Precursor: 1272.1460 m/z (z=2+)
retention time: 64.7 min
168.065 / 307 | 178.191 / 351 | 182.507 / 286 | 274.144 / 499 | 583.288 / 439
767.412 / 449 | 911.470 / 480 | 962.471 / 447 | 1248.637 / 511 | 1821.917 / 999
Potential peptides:
* LTAYTATPEAIYGTSHVAISPSHR: uncertain
Observed mass: 2542.277 Da
What each peak is:
583.29 y(5)
767.41 y(7)
911.47 y(17)^2+
1248.64 y(12)
1821.92 y(17)

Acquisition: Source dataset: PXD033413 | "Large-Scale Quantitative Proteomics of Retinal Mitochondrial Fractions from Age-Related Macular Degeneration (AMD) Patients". The biological material was derived from Homo sapiens. Cleaved with trypsin. Instrument: Orbitrap Fusion Lumos.